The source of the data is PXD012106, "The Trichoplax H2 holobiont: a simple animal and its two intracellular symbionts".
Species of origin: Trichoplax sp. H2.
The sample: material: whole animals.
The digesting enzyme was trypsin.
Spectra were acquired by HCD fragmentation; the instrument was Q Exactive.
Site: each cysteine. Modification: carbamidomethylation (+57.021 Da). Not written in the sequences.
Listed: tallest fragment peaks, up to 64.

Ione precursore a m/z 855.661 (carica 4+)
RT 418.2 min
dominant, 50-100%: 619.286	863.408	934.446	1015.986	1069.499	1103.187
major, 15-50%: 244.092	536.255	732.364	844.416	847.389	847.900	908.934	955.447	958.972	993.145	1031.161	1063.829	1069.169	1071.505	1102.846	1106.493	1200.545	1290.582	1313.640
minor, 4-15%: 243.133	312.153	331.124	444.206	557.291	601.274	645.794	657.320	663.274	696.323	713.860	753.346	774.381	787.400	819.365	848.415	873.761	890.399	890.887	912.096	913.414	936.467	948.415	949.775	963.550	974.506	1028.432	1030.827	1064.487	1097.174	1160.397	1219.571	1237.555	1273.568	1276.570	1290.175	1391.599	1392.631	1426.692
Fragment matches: 619.286 [y5], 732.364 [y6], 863.408 [y7], 934.446 [y8], 1071.505 [y9], 536.255 [y9++], 1200.545 [y10], 1313.640 [y11], 657.320 [y11++], 1426.692 [y12], 713.860 [y12++], 787.400 [y13++], 844.416 [y14++], 908.934 [y15++], 1015.986 [y17++], 873.761 [y22+++], 912.096 [y23+++], 1030.827 [y26+++], 1069.169 [y27+++], 1102.846 [y28+++], 444.206 [b4], 557.291 [b5], 1219.571 [b10], 1290.582 [b11], 645.794 [b11++], 601.274 [y5-H2O], 312.153 [b3-H2O], 1273.568 [b11-NH3], 243.133 [LE internal], 244.092 [EN internal], 331.124 [TDN internal], 1069.499 [y27+++ 13C], 1103.187 [y28+++ 13C]
Proposed peptide: ITDNLEDRFDAVDVENFLLEHAMLPTMDR, probability 99%
Mods: none | Chemical formula: C148H231N39O50S2 | Theoretical neutral mass: 3418.6173 Da | Share of listed intensity explained: 71% | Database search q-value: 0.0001